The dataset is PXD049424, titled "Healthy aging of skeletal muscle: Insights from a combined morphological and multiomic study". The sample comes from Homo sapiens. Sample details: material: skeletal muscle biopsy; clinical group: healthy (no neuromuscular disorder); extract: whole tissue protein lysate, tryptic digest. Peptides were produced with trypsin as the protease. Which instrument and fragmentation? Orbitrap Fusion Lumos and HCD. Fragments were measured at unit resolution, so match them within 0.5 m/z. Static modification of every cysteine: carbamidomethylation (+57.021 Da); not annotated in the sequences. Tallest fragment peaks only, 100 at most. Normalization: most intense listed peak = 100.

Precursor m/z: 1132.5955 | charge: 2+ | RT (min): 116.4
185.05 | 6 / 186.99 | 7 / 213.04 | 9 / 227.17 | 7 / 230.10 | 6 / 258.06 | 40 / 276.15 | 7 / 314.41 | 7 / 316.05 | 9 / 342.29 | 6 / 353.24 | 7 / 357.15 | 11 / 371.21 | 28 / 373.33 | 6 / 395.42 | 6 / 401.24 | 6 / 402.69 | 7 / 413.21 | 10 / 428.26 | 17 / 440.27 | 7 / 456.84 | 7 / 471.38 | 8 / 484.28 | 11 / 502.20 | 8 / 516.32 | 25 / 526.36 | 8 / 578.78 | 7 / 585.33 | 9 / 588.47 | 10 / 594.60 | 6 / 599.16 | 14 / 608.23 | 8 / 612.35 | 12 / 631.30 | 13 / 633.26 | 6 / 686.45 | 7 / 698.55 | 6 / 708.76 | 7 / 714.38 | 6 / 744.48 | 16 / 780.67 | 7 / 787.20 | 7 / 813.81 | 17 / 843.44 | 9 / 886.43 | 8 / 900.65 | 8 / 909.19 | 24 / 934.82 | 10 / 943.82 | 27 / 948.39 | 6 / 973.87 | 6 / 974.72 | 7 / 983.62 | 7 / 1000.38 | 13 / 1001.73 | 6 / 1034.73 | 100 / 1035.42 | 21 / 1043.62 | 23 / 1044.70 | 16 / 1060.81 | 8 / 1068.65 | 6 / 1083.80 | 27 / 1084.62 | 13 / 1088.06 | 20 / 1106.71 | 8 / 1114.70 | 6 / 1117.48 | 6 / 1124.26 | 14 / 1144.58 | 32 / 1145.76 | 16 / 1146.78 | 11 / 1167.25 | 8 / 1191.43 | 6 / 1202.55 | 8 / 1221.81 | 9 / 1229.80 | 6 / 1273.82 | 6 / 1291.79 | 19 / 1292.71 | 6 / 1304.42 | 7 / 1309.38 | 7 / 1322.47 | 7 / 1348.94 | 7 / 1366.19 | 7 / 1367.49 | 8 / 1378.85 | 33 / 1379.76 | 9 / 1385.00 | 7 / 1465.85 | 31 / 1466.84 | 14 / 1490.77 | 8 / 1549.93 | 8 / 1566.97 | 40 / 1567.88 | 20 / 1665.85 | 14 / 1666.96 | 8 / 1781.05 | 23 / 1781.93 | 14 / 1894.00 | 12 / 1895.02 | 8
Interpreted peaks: b3 at 258.06 | y14 at 1566.97 | y12 at 1378.85 | y10 at 1144.58 | y13 at 1465.85 | b4 at 371.21 | y4 at 516.32 | y16 at 1781.05 | y9 at 1043.62 | y14+i at 1567.88 | y11 at 1291.79 | y10+i at 1145.76 | y9+i at 1044.70 | y6 at 744.48 | y16+i at 1781.93 | y13+i at 1466.84 | y15 at 1665.85 | y5 at 631.30 | y17 at 1894.00 | b5 at 484.28 | y7 at 843.44 | b12 at 1221.81 | y12+i at 1379.76 | b9 at 886.43 | y14-NH3 at 1549.93 | y15+i at 1666.96 | y17+i at 1895.02 | b4-H2O at 353.24 | y11-H2O at 1273.82 | b7 at 698.55 | a3 at 230.10 | y11+i at 1292.71
Candidates:
  DAAIIDVTSSFTSLVLDNVNR(me): 0.70
  DAAIIDVTSSFTSLVLD(me)NVNR: 0.15
The fragments leave the site open.
Source protein: Titin (TTN, Q8WZ42)
Location: 23912-23932
Neutral mass: 2263.176 Da